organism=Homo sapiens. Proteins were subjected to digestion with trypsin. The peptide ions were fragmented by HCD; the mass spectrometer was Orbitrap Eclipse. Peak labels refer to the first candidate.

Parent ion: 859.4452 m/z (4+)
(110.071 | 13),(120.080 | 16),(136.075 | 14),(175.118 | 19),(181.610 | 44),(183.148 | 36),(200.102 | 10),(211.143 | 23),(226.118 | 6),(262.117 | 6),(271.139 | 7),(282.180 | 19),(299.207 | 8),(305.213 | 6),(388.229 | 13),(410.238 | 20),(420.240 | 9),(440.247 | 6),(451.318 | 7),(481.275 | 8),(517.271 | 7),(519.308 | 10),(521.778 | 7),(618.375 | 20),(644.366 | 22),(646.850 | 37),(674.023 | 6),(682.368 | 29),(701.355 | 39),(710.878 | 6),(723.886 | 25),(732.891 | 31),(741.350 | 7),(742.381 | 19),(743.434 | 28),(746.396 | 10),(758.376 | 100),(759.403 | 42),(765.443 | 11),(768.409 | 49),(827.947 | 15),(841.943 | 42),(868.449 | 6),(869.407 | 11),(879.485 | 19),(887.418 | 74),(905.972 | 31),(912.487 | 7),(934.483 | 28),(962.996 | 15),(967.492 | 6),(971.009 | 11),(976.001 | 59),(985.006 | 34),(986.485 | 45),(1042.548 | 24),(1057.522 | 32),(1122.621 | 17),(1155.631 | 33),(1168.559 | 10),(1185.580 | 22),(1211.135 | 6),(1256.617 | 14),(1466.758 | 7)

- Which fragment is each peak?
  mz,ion
175.118,y(1)+ +R
388.229,y(3)+ +NV
517.271,y(4)+ +E
701.355,y(6)+ +PS
758.376,y(7)+ +G
887.418,y(8)+ +E
986.485,y(9)+ +V
1057.522,y(10)+ +A
1185.580,y(11)+ +Q
1256.617,y(12)+ +A
1466.758,y(14)+ +PL
420.240,b(1)+ +(tmtpro)-D
519.308,b(2)+ +V
618.375,b(3)+ +V
765.443,b(4)+ +F
879.485,b(5)+ +N
1042.548,b(6)+ +Y
1155.631,b(7)+ +L
646.850,b(8)++ +H
682.368,b(9)++ +A
732.891,b(10)++ +T
768.409,b(11)++ +A
841.943,b(12)++ +F
905.972,b(13)++ +Q
934.483,b(14)++ +G
985.006,b(15)++ +T
741.350,y(7)-NH3+
869.407,y(8)-H2O+
1168.559,y(11)-NH3+
723.886,b(10)-H2O++
759.403,b(11)-H2O++
976.001,b(15)-H2O++
183.148,int(PL-CO)
200.102,int(AQ)
211.143,int(PL)
262.117,int(FN)
271.139,int(AQA)
282.180,int(PLA)
410.238,int(PLAQ)
481.275,int(PLAQA)
110.071,Imm-H
120.080,Imm-F
136.075,Imm-Y
305.213,whole tag

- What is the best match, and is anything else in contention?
  (tmtpro)-DVVFNYLHATAFQGTPLAQAVEGPSENVR 0.99
Another precursor seems to contribute: (tmtpro)-GPGQVPTATSALSLELQEVEPLGLPQASPSR/4 at m/z 859.22, with b(4)+ 644.366, y(7)+ 742.381, b(5)+ 743.434, y(9)+ 912.487, y(11)+ 1122.621